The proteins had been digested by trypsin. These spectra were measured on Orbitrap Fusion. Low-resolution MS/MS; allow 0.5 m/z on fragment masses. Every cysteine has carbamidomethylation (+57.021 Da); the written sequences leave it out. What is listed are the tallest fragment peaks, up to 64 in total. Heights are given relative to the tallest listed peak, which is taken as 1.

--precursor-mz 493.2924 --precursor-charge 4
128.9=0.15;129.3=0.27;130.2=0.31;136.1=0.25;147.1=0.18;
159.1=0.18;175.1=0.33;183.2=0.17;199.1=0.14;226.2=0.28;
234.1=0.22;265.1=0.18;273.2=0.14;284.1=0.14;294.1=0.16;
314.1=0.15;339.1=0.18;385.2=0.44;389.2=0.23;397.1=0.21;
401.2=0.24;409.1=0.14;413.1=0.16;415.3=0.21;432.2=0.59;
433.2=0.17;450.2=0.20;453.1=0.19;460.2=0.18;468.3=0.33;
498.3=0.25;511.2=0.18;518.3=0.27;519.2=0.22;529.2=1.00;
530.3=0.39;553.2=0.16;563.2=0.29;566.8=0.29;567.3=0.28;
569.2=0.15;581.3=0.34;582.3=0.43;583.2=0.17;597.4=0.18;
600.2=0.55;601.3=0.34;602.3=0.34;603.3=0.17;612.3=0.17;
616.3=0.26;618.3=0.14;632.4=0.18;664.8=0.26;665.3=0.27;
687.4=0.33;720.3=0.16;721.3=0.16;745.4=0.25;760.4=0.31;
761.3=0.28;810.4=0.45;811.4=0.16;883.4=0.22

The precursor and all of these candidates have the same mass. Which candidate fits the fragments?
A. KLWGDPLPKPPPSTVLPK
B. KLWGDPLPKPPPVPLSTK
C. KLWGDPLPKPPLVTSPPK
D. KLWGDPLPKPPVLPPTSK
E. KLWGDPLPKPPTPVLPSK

D

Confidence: 99%
Assignments: 147.1 (y1), 234.1 (y2), 432.2 (y4), 529.2 (y5), 468.3 (y9++), 581.3 (y11++), 600.2 (b5), 810.4 (b7), 518.3 (b9++), 566.8 (b10++), 664.8 (b12++), 721.3 (b13++), 511.2 (y5-H2O), 582.3 (b5-H2O), 159.1 (W immonium), 433.2 (y4 isotope), 530.3 (y5 isotope), 583.2 (b5-H2O isotope), 811.4 (b7 isotope)